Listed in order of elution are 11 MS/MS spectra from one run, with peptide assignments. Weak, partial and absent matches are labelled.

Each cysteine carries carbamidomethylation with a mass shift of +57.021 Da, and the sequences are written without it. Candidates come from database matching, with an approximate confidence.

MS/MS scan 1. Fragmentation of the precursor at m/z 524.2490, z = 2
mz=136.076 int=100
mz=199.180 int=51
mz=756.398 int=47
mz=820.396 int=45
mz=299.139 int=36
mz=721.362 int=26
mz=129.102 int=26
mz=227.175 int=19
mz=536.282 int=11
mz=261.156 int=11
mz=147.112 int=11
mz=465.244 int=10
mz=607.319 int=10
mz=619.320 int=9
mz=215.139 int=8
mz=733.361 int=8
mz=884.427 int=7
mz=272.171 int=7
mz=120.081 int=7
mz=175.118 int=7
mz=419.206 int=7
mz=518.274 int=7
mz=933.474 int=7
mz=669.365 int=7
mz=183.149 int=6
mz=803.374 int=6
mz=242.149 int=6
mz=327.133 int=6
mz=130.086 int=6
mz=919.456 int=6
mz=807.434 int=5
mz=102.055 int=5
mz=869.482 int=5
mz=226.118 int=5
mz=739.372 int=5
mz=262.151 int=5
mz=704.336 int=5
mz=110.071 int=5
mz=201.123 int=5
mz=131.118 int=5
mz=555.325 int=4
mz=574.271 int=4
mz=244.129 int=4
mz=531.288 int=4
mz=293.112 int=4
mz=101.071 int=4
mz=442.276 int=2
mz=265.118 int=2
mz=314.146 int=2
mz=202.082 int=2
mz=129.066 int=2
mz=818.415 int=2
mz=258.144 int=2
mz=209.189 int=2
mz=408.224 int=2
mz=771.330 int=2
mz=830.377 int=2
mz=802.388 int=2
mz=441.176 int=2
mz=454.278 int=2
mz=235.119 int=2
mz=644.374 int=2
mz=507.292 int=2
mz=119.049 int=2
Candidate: YYNAAGFNK
P(correct): 0.99
Fragment assignments:
- internal-AG-CO, 101.071
- imm F, 120.081
- internal-AG, 129.066
- y1-H2O, 129.102
- y1-NH3, 130.086
- imm Y, 136.076
- y1, 147.112
- y2-NH3, 244.129
- y2, 261.156
- a2, 299.139
- internal-NAAG, 314.146
- b2, 327.133
- y3, 408.224
- b3, 441.176
- y4, 465.244
- y5, 536.282
- y6, 607.319
- y7-NH3, 704.336
- y7, 721.362
- y8, 884.427

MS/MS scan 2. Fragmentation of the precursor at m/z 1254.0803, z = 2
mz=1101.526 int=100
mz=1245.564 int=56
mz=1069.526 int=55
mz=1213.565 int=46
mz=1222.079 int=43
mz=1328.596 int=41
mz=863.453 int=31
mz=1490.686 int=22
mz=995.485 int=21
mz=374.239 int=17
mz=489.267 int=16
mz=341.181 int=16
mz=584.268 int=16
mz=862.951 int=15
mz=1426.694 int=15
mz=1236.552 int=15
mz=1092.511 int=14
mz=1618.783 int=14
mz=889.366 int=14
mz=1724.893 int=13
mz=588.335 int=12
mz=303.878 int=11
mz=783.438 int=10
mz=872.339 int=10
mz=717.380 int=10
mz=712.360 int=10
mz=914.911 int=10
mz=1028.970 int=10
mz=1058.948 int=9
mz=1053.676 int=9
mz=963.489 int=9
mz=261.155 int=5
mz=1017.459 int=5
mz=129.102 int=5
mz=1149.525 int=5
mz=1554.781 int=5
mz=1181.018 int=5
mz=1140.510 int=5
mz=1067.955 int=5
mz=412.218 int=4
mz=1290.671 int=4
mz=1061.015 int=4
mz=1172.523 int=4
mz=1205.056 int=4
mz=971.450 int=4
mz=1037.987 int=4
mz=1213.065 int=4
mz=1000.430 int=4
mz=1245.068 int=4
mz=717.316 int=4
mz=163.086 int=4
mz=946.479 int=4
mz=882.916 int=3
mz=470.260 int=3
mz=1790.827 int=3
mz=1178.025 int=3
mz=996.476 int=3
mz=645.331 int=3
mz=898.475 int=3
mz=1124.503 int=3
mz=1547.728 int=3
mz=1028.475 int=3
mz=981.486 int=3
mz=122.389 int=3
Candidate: W[Trp->Kynurenin]DPDKAGDKPHM[Oxidation]QTYEVDLNK
P(correct): 0.85
Fragment assignments:
- y1-H2O, 129.102
- a1, 163.086
- y2, 261.155
- internal-PDK, 341.181
- y3, 374.239
- internal-PDKA, 412.218
- y4, 489.267
- internal-PDKAGD, 584.268
- y5, 588.335
- b6, 717.316
- y6, 717.380
- b8-NH3, 872.339
- b8, 889.366
- y17-CH4SO^2, 963.489
- y8, 981.486
- y17^2, 995.485
- b9-NH3, 1000.430
- b9, 1017.459
- b18-NH3^2, 1058.948
- y19-CH4SO^2, 1069.526
- y9-NH3, 1092.511
- y19^2, 1101.526
- b20^2, 1181.018
- p-CH4SO^2, 1222.079
- p-H2O^2, 1245.068
- p-NH3^2, 1245.564
- y12-CH4SO, 1426.694
- y12, 1490.686
- y13-CH4SO, 1554.781
- y13, 1618.783
- y15, 1790.827

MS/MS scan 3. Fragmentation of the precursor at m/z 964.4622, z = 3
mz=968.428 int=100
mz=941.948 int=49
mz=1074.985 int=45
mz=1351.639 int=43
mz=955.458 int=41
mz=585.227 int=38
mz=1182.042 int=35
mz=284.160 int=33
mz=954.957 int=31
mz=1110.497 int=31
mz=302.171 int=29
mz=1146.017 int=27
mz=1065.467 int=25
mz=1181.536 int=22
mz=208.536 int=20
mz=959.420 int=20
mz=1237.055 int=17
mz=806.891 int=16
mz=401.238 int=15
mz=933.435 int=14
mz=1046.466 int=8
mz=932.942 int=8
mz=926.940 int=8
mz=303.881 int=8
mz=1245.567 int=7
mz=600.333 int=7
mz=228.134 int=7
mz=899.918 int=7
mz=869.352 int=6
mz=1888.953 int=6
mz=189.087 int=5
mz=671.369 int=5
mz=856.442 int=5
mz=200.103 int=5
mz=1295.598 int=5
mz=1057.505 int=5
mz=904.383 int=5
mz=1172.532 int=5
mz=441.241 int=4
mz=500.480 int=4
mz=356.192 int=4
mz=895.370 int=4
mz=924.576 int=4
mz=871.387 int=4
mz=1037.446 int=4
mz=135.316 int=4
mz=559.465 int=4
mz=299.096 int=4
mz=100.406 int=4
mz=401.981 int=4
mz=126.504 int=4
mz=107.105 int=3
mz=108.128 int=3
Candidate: TSIVQAAAGGVPGGGSNN[Deamidated]GKTPVCHQCHK picked at isotope +1
P(correct): 0.85
Fragment assignments:
- b2, 189.087
- internal-QA, 200.103
- internal-VQ, 228.134
- b3-H2O, 284.160
- b3, 302.171
- b4, 401.238
- b6, 600.333
- b7, 671.369
- b10, 856.442
- y6, 869.352
- y18-H2O^2, 959.420
- y7, 968.428
- y20^2, 1046.466
- y8, 1065.467
- y21^2, 1074.985
- y22^2, 1110.497
- y23^2, 1146.017
- y24-H2O^2, 1172.532
- y24^2, 1181.536
- y24^2 13C, 1182.042
- y25-NH3^2, 1237.055
- y25^2, 1245.567
- b27-NH3^2, 1295.598
- y11, 1351.639

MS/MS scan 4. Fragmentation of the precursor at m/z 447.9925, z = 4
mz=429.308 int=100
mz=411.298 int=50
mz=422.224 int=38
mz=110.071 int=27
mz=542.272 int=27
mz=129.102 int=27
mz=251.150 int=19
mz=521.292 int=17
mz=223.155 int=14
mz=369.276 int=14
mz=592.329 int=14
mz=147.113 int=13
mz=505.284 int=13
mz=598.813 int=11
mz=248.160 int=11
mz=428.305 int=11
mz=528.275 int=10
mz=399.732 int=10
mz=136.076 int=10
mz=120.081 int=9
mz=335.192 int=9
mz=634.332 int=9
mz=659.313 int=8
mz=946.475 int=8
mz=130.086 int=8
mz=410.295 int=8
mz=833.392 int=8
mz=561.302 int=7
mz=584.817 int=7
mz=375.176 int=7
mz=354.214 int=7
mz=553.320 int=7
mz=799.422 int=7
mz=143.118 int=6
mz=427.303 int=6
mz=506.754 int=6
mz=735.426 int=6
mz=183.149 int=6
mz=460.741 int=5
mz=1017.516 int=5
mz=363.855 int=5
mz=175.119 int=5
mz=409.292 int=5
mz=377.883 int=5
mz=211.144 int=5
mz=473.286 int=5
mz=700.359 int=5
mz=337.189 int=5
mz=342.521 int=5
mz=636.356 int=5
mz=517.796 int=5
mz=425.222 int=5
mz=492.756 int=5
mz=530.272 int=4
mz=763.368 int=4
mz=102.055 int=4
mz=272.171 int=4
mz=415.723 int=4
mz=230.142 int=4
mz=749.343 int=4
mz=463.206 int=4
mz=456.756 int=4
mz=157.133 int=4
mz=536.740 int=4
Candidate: HLFKDHAYALAVSSTK picked at isotope +1
P(correct): 0.99
Fragment assignments:
- imm H, 110.071
- imm F, 120.081
- y1-H2O, 129.102
- y1-NH3, 130.086
- imm Y, 136.076
- y1, 147.113
- a2, 223.155
- y2, 248.160
- b2, 251.150
- y3, 335.192
- y4, 422.224
- b7^2, 425.222
- b8^2, 506.754
- y5, 521.292
- b9^2, 542.272
- y6, 592.329
- b10^2, 598.813
- b11^2, 634.332

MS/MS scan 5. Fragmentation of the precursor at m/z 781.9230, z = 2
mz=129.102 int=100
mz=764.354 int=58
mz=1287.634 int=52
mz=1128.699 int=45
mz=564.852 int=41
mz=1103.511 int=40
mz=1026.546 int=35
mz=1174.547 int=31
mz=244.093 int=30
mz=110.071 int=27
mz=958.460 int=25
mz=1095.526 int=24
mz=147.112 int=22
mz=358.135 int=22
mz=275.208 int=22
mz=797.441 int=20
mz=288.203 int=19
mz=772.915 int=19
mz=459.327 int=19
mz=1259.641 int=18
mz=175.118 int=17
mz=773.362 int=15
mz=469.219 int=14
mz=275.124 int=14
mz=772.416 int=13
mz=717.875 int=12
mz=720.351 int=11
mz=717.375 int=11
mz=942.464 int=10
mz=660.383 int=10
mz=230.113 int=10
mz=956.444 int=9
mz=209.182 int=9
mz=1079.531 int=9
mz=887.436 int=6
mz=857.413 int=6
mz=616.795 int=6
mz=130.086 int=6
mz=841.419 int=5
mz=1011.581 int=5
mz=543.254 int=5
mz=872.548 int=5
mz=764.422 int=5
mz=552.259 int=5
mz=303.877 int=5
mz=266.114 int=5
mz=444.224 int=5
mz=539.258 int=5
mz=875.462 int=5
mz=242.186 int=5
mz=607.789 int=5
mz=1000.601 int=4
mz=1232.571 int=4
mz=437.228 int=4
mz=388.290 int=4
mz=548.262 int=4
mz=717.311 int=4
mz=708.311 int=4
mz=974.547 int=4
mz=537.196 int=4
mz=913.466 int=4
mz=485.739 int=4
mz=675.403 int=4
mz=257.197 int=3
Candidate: ARCTVGEITDALKK picked at isotope +1
P(correct): 0.85
Fragment assignments:
- y1-H2O, 129.102
- y1-NH3, 130.086
- y1, 147.112
- y2-H2O, 257.197
- y2, 275.208
- y3, 388.290
- b8^2, 444.224
- y4, 459.327
- b9-H2O^2, 485.739
- b10-H2O^2, 543.254
- b10^2, 552.259
- y6, 675.403
- p-H2O^2, 772.416
- p-H2O^2 13C, 772.915
- b8, 887.436
- y9, 974.547
- b10, 1103.511
- b11, 1174.547
- a12, 1259.641
- b12, 1287.634

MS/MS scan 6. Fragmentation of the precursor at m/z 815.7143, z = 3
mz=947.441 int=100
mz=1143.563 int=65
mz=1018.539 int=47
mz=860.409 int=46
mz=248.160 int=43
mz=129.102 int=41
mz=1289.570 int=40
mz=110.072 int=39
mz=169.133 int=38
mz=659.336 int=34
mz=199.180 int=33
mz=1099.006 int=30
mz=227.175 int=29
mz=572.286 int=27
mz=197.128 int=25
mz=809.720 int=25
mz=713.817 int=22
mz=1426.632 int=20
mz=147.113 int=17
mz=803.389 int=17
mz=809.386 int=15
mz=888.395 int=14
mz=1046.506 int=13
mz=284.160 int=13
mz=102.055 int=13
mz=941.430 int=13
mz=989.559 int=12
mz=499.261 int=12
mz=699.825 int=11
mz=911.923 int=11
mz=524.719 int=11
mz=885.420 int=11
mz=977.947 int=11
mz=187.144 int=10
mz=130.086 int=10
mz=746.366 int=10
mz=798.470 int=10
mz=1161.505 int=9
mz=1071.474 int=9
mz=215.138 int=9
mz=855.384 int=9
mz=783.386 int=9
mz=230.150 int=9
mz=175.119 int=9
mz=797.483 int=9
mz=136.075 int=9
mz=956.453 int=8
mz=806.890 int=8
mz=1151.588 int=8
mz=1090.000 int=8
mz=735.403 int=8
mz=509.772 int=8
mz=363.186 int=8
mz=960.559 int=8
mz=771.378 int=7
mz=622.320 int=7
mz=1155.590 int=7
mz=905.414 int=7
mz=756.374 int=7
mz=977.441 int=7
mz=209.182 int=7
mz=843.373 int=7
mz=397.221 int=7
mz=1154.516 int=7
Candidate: IIVDDAEEADTEPVSGGSPSQAEK picked at isotope +1
P(correct): 0.99
Fragment assignments:
- imm E, 102.055
- y1-H2O, 129.102
- y1-NH3, 130.086
- y1, 147.113
- internal-PV-CO, 169.133
- internal-PV, 197.128
- a2, 199.180
- b2, 227.175
- internal-PVS, 284.160
- y12^2, 572.286
- y6, 659.336
- y7, 746.366
- b7, 756.374
- y8, 803.389
- y9, 860.409
- b8, 885.420
- y10, 947.441
- b9, 956.453
- y11, 1046.506
- b10, 1071.474
- y12, 1143.563
- b11-H2O, 1154.516

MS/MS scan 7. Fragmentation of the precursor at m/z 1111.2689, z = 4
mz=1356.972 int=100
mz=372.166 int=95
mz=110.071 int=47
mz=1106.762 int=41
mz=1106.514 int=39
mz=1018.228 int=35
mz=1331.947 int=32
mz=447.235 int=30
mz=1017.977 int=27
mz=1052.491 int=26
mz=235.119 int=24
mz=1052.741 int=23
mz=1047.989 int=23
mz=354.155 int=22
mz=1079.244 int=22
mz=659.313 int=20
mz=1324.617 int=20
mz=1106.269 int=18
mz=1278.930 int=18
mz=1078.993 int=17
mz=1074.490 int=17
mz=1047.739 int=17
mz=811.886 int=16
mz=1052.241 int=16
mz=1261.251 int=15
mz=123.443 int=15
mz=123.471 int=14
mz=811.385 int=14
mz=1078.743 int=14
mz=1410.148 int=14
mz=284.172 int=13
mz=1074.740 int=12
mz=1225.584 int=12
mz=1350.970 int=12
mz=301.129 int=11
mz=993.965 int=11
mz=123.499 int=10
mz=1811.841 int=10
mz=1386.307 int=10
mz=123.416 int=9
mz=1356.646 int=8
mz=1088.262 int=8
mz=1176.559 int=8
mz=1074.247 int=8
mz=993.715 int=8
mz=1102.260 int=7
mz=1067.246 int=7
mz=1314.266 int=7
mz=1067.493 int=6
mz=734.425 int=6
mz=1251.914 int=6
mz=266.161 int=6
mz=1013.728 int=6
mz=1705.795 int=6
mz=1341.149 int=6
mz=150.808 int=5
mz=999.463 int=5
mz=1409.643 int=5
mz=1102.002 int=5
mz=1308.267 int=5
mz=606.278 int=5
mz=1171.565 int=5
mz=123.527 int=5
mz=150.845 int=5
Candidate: AYHPHCFTCVVCARPLEGTSFIVDQANRPHCVPDYHK picked at isotope +3
P(correct): 0.35
Runners-up: AYHPHCFTCVVCARPLEGTSFIVDQAN[Deamidated]RPHCVPDYHK picked at isotope +2, 0.15
Either deamidation, or the instrument picked a heavier isotope.
Fragment assignments (first sequence):
- imm H, 110.071
- y2-H2O, 266.161
- y2, 284.172
- b3-H2O, 354.155
- b3, 372.166
- y3, 447.235
- b5, 606.278
- y5, 659.313
- y13^2, 811.385
- y13^2 13C, 811.886
- p-NH3^4, 1106.269
- p-NH3^4 13C, 1106.514
- p-NH3^4 13C2, 1106.762
- b24^2, 1409.643
- b24^2 13C, 1410.148

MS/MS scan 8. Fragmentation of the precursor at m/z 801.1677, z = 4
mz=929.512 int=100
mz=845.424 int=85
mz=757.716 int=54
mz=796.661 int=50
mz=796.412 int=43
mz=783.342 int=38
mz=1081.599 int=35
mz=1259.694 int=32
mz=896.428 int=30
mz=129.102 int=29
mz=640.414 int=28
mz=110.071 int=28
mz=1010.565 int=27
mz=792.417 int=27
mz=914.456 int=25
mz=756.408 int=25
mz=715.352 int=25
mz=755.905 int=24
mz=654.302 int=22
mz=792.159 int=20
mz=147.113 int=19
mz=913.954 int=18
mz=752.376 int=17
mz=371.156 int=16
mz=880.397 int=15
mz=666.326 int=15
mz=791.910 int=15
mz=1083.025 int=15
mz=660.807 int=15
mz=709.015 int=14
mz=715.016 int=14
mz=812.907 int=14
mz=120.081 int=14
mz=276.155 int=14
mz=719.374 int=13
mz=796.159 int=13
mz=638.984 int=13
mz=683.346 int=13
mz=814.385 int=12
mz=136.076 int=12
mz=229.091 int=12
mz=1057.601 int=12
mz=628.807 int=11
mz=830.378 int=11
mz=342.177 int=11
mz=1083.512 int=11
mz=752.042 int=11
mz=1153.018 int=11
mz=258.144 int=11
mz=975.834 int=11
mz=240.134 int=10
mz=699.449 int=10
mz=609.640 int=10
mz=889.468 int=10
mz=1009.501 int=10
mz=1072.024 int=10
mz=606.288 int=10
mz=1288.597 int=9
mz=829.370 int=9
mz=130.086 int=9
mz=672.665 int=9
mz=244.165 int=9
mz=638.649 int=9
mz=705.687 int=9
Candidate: RLEEEGDRVITYLDHSTQKPLIACVEK picked at isotope +2
P(correct): 0.90
Fragment assignments:
- imm H, 110.071
- y1-H2O, 129.102
- y1-NH3, 130.086
- imm Y, 136.076
- y1, 147.113
- y2-H2O, 258.144
- y2, 276.155
- y5, 606.288
- b15^3, 609.640
- b16^3, 638.649
- b16^3 13C, 638.984
- b18^3, 715.016
- b18^3 13C, 715.352
- y6, 719.374
- y13^2, 755.905
- y13^2 13C, 756.408
- b19^3, 757.716
- p-H2O^4, 796.159
- p-NH3^4, 796.412
- p-NH3^4 13C, 796.661
- b7, 829.370
- b7 13C, 830.378
- b14^2, 845.424
- b15^2, 913.954
- b15^2 13C, 914.456
- y8, 929.512
- y9, 1057.601
- b18^2, 1072.024

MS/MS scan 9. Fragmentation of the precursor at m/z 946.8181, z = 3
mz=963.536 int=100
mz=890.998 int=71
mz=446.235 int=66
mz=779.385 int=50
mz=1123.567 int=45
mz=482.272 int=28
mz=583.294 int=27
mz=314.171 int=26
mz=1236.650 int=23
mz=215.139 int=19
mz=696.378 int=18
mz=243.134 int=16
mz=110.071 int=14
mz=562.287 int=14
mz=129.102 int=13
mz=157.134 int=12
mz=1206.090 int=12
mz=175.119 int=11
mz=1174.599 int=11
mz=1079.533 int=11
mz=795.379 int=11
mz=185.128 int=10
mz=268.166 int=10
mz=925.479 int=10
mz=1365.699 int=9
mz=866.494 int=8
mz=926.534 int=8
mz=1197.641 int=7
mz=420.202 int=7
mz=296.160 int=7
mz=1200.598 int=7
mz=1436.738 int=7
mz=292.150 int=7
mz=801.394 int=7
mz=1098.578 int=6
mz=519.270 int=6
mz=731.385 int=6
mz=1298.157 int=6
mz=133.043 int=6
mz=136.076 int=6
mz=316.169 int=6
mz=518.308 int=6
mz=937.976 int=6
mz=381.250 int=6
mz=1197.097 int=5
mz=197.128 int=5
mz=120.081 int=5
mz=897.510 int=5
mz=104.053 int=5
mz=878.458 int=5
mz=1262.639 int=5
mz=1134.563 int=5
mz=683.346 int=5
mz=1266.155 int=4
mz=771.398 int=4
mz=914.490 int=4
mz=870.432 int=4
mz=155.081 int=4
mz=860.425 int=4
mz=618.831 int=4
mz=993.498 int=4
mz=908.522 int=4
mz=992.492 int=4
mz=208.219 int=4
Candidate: ELALGSNKLGDVGM[Oxidation]AELCPGLLHPSSR picked at isotope +1
P(correct): 0.99
Fragment assignments:
- imm M, 104.053
- imm H, 110.071
- imm C(cam), 133.043
- internal-PG, 155.081
- internal-LA-CO, 157.134
- y1, 175.119
- internal-LA, 185.128
- a2, 215.139
- b2, 243.134
- internal-PGL, 268.166
- y5^2, 292.150
- b3-H2O, 296.160
- b3, 314.171
- internal-PGLL, 381.250
- y4, 446.235
- y9^2, 482.272
- internal-PGLLH, 518.308
- y10^2, 562.287
- y5, 583.294
- y11^2, 618.831
- y12^2, 683.346
- y6, 696.378
- b16^2, 801.394
- y16^2, 870.432
- b9-H2O, 908.522
- b9, 926.534
- y9, 963.536
- b11, 1098.578
- y10, 1123.567
- y23-H2O^2, 1197.097
- b12, 1197.641
- y23^2, 1206.090
- y11, 1236.650
- y24^2, 1262.639
- y25-CH4SO^2, 1266.155
- y25^2, 1298.157
- y12, 1365.699
- y13, 1436.738

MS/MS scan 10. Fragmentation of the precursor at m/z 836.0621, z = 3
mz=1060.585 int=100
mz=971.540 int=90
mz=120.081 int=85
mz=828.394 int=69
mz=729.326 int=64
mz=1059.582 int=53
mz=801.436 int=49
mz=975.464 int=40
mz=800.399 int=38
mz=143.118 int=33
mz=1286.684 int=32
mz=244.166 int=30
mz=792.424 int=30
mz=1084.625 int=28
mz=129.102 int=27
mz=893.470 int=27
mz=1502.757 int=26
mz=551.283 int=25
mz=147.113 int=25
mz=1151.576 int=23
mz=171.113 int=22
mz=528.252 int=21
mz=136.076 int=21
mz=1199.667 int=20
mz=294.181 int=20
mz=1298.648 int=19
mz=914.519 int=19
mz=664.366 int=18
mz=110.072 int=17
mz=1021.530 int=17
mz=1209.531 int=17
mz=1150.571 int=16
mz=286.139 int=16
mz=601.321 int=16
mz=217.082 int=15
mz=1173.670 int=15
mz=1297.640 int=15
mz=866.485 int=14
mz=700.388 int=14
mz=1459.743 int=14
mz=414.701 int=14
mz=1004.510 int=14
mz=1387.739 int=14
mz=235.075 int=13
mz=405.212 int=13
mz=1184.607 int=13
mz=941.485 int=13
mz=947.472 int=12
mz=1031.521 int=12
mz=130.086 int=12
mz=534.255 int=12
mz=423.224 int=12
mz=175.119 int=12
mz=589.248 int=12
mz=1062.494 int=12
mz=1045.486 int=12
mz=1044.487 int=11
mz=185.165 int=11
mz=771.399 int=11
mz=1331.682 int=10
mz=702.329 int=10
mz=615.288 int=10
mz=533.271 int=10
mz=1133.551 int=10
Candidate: RAGGAN[Deamidated]SNVFSM[Oxidation]FEQTQIQEFK
P(correct): 0.90
Fragment assignments:
- imm F, 120.081
- y1-H2O, 129.102
- y1-NH3, 130.086
- y1, 147.113
- internal-SM[Oxidation], 235.075
- y2, 294.181
- y3-H2O, 405.212
- b9^2, 414.701
- y3, 423.224
- b6, 528.252
- y4-H2O, 533.271
- y4-NH3, 534.255
- y4, 551.283
- b7, 615.288
- y5, 664.366
- b8, 729.326
- y6, 792.424
- a9, 800.399
- b9, 828.394
- y7, 893.470
- a10, 947.472
- b10, 975.464
- y8-NH3, 1004.510
- y8, 1021.530
- b11-H2O, 1044.487
- b11-H2O 13C, 1045.486
- b11, 1062.494
- y9-NH3, 1133.551
- y9, 1150.571
- b12, 1209.531
- y10, 1297.640
- y10 13C, 1298.648

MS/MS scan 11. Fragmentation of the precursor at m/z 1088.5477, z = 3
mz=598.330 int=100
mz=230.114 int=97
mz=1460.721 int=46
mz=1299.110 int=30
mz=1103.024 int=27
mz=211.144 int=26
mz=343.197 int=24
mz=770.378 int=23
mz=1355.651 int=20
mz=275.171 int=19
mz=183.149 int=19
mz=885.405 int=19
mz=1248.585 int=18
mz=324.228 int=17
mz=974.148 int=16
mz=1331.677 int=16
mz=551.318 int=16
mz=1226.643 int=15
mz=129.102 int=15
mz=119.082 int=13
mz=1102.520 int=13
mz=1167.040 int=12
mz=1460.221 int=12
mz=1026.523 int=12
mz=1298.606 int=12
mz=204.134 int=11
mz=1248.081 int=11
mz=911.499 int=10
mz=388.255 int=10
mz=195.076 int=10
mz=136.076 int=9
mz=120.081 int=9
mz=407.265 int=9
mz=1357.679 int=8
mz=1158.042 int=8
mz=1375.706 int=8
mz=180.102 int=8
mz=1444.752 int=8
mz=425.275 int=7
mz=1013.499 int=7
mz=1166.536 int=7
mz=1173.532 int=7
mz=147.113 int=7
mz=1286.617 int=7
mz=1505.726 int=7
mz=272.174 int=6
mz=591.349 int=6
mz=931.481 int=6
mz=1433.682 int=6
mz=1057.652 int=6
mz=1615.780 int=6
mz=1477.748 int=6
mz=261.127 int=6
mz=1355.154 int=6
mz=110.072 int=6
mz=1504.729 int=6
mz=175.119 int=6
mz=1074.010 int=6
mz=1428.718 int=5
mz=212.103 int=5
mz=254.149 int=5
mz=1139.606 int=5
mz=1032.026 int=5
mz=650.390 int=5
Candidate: TQIPILTYQGGSVEAAQAFLCKN[Deamidated]GDPQTPR picked at isotope +2
P(correct): 0.85
Fragment assignments:
- imm F, 120.081
- imm Y, 136.076
- y1, 175.119
- internal-IP-CO, 183.149
- internal-IP, 211.144
- b2-H2O, 212.103
- b2, 230.114
- y2, 272.174
- internal-IPI, 324.228
- b3, 343.197
- internal-PILT, 425.275
- y5, 598.330
- y7, 770.378
- y8, 885.405
- y9, 1013.499
- y20^2, 1074.010
- y21^2, 1102.520
- y21^2 13C, 1103.024
- y22-NH3^2, 1158.042
- y10, 1173.532
- y23^2, 1248.081
- y23^2 13C, 1248.585
- y11, 1286.617
- y24^2, 1298.606
- y24^2 13C, 1299.110
- y25^2, 1355.154
- y25^2 13C, 1355.651
- y12, 1433.682
- y27^2, 1460.221
- y27^2 13C, 1460.721
- y13, 1504.729
- y13 13C, 1505.726

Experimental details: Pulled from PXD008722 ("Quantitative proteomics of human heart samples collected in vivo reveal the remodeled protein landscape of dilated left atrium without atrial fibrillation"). The sample under study is from Homo sapiens. Sample conditions: material: right atrium biopsy; clinical group: mitral valve regurgitation; fraction: 5. Proteolysis: trypsin. Which instrument and fragmentation? Q Exactive and HCD.